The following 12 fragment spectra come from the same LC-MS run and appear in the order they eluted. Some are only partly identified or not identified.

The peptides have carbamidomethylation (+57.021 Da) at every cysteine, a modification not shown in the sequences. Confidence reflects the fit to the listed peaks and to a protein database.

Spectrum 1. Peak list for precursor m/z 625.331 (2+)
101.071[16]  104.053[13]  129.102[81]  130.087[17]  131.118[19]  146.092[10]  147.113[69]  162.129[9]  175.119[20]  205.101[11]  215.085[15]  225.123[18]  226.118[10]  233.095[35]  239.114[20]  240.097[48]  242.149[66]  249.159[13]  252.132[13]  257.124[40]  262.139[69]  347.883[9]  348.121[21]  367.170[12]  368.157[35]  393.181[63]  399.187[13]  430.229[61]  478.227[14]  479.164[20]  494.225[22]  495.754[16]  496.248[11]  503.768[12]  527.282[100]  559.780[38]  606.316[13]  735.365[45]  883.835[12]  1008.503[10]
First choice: IQQQQPPPGEK
P(correct): 70%
Alternatives: n/a
Interpreted peaks: 101.071: immonium Q, 129.102: y1-H2O, 130.087: y1-NH3, 147.113: y1, 225.123: b2-NH3, 226.118: internal QP, 242.149: b2, 252.132: internal PPG, 257.124: internal QQ, 430.229: y4, 478.227: internal PPPGE, 495.754: y9-H2O++, 496.248: y9-NH3++, 527.282: y5, 559.780: y10-H2O++, 606.316: y6-H2O, 735.365: y7-NH3, 1008.503: y9

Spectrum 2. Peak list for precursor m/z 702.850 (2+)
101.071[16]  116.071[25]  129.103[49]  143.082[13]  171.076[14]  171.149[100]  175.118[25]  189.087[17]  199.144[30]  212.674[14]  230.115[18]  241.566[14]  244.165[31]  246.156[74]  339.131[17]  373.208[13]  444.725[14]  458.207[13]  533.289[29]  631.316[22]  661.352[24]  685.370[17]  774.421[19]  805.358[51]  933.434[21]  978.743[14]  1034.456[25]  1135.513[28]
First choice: unidentified

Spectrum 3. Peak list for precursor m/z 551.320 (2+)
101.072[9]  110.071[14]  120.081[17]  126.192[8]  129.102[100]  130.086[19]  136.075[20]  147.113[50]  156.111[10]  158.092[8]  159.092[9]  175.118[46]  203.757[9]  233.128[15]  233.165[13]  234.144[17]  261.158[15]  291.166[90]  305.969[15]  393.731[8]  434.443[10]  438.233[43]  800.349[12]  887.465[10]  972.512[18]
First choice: unassigned

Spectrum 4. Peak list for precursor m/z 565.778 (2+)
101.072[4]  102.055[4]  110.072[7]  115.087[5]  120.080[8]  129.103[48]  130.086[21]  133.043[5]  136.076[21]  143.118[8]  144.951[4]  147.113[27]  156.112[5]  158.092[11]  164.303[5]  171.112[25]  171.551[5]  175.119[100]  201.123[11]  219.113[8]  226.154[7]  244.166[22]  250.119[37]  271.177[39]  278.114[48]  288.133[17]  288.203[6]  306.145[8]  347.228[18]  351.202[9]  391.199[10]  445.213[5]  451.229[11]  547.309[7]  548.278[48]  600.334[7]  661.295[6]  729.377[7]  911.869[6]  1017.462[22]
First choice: IGACELNEPK
P(correct): 98%
Alternatives: n/a
Calculated monoisotopic mass: 1129.5438 Da | Order not shown by the fragments: A3-C4, L6-E8
Interpreted peaks: 102.055: immonium E, 129.103: y1-H2O, 130.086: y1-NH3, 133.043: immonium C(cam), 143.118: a2, 147.113: y1, 171.112: b2, 226.154: y2-H2O, 244.166: y2, 600.334: y5, 729.377: y6, 1017.462: y9

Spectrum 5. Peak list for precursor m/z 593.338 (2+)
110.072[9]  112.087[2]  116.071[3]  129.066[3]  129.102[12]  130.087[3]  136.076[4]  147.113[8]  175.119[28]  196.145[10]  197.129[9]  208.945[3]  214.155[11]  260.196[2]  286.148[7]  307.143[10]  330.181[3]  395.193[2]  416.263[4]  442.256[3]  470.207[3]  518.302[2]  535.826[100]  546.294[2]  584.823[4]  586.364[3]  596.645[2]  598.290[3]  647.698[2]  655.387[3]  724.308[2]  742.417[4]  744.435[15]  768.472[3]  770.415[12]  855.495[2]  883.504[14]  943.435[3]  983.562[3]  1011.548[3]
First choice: DGLRGTAVLQR
P(correct): 99%
Alternatives: n/a
Calculated monoisotopic mass: 1184.6626 Da | Order not shown by the fragments: G2-R4, G5-T6, A7-V8
Interpreted peaks: 112.087: immonium R-NH3, 175.119: y1, 286.148: y2-NH3, 416.263: y3, 442.256: b9++, 535.826: y10++, 584.823: parent-NH3++, 586.364: y5, 742.417: a8, 744.435: y7, 770.415: b8, 883.504: b9, 983.562: a10, 1011.548: b10

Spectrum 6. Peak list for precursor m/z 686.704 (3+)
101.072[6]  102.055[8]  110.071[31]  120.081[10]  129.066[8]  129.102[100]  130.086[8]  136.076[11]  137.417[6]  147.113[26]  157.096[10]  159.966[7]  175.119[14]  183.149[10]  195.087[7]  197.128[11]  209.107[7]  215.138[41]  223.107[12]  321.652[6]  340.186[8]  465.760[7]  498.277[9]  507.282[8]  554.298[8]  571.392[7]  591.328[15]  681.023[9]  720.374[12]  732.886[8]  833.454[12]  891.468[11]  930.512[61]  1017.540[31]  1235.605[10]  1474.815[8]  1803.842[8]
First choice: EIKDAKEQVSPLETTLEK
P(correct): 90%
Alternatives: n/a
Calculated monoisotopic mass: 2057.0892 Da | Order not shown by the fragments: E1-V9, T14-E17
Interpreted peaks: 101.072: immonium Q, 102.055: a1, 129.102: y1-H2O, 130.086: y1-NH3, 147.113: y1, 215.138: a2, 340.186: internal PLE, 465.760: y8++, 591.328: y5, 681.023: parent-NH3+++, 720.374: y6, 833.454: y7, 930.512: y8, 1017.540: y9

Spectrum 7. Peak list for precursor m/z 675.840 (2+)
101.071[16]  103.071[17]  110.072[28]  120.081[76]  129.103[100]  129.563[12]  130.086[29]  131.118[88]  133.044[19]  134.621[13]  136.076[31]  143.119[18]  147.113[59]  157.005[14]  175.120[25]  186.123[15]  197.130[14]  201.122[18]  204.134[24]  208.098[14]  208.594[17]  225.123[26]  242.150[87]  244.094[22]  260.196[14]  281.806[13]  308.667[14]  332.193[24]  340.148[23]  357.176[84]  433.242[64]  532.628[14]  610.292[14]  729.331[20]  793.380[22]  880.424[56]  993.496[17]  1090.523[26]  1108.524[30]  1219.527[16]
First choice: no peptide assigned

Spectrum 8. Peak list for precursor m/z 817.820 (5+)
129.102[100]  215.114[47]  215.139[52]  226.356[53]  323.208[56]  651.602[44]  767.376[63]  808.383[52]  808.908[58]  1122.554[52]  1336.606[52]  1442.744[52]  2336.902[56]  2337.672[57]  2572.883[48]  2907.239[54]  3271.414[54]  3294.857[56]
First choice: no confident match

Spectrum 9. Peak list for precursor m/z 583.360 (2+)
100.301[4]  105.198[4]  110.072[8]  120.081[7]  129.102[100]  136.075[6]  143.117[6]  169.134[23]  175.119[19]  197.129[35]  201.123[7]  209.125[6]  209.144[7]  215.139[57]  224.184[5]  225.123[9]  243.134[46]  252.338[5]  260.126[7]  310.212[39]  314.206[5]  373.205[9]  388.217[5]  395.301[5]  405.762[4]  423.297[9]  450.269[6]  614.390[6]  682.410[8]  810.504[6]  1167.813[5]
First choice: none found

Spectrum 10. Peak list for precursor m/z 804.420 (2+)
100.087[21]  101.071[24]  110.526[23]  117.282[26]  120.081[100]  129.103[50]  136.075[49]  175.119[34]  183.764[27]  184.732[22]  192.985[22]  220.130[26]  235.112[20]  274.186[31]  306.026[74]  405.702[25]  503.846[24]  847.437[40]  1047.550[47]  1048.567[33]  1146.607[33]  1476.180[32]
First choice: unknown

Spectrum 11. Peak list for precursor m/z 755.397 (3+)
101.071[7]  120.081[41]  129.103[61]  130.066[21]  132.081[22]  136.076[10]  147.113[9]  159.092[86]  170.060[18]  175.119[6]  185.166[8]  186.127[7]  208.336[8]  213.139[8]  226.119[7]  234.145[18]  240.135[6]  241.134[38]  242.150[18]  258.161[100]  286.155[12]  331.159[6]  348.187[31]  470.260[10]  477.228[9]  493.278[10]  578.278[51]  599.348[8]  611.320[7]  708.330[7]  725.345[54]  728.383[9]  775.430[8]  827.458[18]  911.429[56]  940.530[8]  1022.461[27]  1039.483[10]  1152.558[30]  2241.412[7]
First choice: WVKENKEVVLQWFTENSK
P(correct): 99%
Alternatives: n/a
Calculated monoisotopic mass: 2263.1637 Da | Order not shown by the fragments: W1-V2, K3-V9
Interpreted peaks: 101.071: immonium Q, 120.081: immonium F, 129.103: y1-H2O, 147.113: y1, 159.092: immonium W, 234.145: y2, 242.150: internal LQ, 258.161: a2, 286.155: b2, 331.159: y3-NH3, 348.187: y3, 477.228: y4, 578.278: y5, 725.345: y6, 911.429: y7, 1022.461: y8-NH3, 1039.483: y8, 1152.558: y9

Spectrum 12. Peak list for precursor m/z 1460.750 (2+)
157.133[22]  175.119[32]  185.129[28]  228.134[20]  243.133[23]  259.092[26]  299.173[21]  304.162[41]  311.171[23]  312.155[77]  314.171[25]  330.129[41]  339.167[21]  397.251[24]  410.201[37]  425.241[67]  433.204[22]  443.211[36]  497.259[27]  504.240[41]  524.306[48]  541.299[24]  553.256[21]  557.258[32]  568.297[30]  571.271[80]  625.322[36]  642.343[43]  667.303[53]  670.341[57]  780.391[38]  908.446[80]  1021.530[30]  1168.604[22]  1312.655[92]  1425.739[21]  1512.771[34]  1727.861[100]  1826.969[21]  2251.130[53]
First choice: ALEEAGVPVDLVGGTSIGSFIGALYAEER
P(correct): 99%
Alternatives: n/a
Calculated monoisotopic mass: 2919.4866 Da | Order not shown by the fragments: A1-L2, A5-G6, P8-V12, G13-T15, G18-S19, G22-A23
Interpreted peaks: 157.133: a2, 175.119: y1, 185.129: b2, 228.134: internal AGV, 243.133: internal LE, 259.092: internal EE, 304.162: y2, 312.155: internal PVD, 314.171: b3, 330.129: internal EEA, 425.241: internal PVDL, 433.204: y3, 443.211: b4, 504.240: y4, 524.306: internal PVDLV, 553.256: b6-H2O, 571.271: b6, 642.343: a7, 667.303: y5, 670.341: b7, 780.391: y6, 908.446: y8, 1021.530: y9, 1168.604: y10, 1312.655: y12, 1425.739: y13, 1512.771: y14, 1727.861: y17

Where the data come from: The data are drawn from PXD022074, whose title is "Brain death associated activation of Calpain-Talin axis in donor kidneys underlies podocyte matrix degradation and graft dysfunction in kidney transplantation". Sample origin: Homo sapiens. The sample: run type: fraction series; material: kidney cortex biopsy, pooled; fraction: gel slice 06. Enzyme: trypsin. Acquisition instrument: Q Exactive HF.